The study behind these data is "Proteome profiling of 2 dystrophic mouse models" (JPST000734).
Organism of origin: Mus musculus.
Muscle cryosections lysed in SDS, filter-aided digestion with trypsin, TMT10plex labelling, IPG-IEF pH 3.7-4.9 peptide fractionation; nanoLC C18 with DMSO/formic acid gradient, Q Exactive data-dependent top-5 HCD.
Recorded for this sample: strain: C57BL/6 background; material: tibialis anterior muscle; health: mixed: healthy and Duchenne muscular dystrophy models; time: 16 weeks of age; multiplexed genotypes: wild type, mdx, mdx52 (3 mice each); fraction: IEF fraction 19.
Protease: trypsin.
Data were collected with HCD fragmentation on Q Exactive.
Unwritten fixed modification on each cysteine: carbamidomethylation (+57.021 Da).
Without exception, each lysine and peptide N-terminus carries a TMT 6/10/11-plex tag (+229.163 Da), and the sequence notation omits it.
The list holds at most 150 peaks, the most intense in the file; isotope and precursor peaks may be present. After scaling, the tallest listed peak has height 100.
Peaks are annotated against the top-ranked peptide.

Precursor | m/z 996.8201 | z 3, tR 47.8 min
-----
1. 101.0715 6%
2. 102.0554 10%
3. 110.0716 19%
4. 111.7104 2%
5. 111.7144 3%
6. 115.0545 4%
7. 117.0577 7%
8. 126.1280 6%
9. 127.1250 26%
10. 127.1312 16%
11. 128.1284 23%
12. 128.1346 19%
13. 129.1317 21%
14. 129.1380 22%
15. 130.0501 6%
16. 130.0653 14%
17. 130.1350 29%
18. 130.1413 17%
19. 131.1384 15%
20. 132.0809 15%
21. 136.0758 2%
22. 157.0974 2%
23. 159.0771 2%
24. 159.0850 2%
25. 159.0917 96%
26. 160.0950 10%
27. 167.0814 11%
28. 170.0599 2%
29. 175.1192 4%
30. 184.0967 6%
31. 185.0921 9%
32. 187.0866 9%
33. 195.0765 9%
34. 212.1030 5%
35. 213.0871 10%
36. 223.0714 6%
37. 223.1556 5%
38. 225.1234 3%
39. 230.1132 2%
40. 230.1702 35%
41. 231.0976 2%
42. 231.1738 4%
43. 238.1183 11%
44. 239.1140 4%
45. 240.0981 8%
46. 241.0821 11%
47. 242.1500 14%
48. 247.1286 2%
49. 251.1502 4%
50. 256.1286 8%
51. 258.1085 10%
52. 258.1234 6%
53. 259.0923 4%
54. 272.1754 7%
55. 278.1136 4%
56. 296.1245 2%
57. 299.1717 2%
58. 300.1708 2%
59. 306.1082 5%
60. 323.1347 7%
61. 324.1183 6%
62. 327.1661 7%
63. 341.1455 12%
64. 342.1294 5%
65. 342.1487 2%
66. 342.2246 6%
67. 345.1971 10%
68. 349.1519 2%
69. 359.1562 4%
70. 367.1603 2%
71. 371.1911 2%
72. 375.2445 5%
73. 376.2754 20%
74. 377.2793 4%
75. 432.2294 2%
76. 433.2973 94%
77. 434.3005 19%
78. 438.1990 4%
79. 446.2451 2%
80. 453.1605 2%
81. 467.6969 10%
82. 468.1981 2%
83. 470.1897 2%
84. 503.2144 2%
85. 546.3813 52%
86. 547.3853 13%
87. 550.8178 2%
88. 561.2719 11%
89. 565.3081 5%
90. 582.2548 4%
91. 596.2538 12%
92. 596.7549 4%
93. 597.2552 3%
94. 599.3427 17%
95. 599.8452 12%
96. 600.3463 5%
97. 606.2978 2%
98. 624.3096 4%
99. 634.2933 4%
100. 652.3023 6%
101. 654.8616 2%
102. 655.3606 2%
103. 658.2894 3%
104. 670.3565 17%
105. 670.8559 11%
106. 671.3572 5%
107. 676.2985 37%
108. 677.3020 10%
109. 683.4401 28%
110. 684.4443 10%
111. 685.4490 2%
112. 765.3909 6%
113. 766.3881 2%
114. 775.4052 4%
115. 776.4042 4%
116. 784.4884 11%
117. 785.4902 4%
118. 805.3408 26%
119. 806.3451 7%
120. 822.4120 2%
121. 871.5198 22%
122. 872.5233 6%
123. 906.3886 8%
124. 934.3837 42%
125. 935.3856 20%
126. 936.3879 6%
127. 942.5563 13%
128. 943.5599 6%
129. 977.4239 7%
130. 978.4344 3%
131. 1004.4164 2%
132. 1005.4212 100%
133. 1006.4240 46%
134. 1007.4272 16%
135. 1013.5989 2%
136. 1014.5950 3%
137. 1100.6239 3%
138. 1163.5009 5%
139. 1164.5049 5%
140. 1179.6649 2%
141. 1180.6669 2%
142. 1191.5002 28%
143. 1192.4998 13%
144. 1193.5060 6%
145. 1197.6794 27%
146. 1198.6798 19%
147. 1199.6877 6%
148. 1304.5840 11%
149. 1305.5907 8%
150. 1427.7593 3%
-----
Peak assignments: 376.2754 = y1 +K, 433.2973 = y2 +G, 546.3813 = y3 +L, 683.4401 = y4 +H, 342.2246 = y4++, 784.4884 = y5 +T, 871.5198 = y6 +S, 942.5563 = y7 +A, 1013.5989 = y8 +A, 1100.6239 = y9 +S, 550.8178 = y9++, 1197.6794 = y10 +P, 599.3427 = y10++, 1427.7593 = y12 +TE, 345.1971 = b1 +D, 432.2294 = b2 +S, 561.2719 = b3 +E, 676.2985 = b4 +D, 805.3408 = b5 +E, 934.3837 = b6 +E, 1005.4212 = b7 +A, 1191.5002 = b8 +W, 1304.5840 = b9 +I, 1179.6649 = y10-H2O, 654.8616 = y11-H2O++, 658.2894 = b4-H2O, 906.3886 = a6, 977.4239 = a7, 1163.5009 = a8, 157.0974 = internal PS-CO, 159.0771 = internal SA, 167.0814 = internal PS-H2O, 185.0921 = internal PS, 212.1030 = internal SAA-H2O, 213.0871 = internal ET-H2O, 223.1556 = internal HL-CO, 230.1132 = internal SAA, 231.0976 = internal ET, 238.1183 = internal PSA-H2O, 239.1140 = internal TH, 240.0981 = internal QE-H2O, 241.0821 = internal EE-H2O, 242.1500 = internal IQ, 251.1502 = internal HL, 256.1286 = internal PSA, 258.1085 = internal QE, 258.1234 = internal AW, 259.0923 = internal EE, 272.1754 = internal WI-CO, 300.1708 = internal WI, 327.1661 = internal PSAA, 341.1455 = internal QET-H2O, 359.1562 = internal QET, 371.1911 = internal IQE, 101.0715 = immonium Q, 102.0554 = immonium E, 110.0716 = immonium H, 159.0917 = immonium W, 230.1702 = tag ion, 126.1280 = reporter, 127.1250 = reporter, 127.1312 = reporter, 128.1284 = reporter, 128.1346 = reporter, 129.1317 = reporter, 129.1380 = reporter, 130.1350 = reporter, 130.1413 = reporter, 131.1384 = reporter, 160.0950 = immonium W M+1, 231.1738 = tag ion M+1, 342.1487 = internal QET-H2O M+1, 377.2793 = y1 M+1, 434.3005 = y2 M+1, 547.3853 = y3 M+1, 599.8452 = y10++ M+1, 600.3463 = y10++ M+2, 655.3606 = y11-H2O++ M+1, 677.3020 = b4 M+1, 684.4443 = y4 M+1, 685.4490 = y4 M+2, 785.4902 = y5 M+1, 806.3451 = b5 M+1, 872.5233 = y6 M+1, 935.3856 = b6 M+1, 936.3879 = b6 M+2, 943.5599 = y7 M+1, 978.4344 = a7 M+1, 1006.4240 = b7 M+1, 1007.4272 = b7 M+2, 1164.5049 = a8 M+1, 1180.6669 = y10-H2O M+1, 1192.4998 = b8 M+1, 1193.5060 = b8 M+2, 1198.6798 = y10 M+1, 1199.6877 = y10 M+2, 1305.5907 = b9 M+1
Possible sequences:
#1 DSEDEEAWIQETEPSAASTHLGK (prob. 99%)
Chemical formula: C122[13C]8H200N30[15N]2O48; Precursor mass error: -0.6 ppm; Bonds covered: 20 of 22; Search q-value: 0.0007; Protein: Spectrin alpha chain, erythrocytic 1 (Spta1, P08032); Neutral mass: 2987.438 Da; Stretches of unproven order: Q10-E11, T12-E13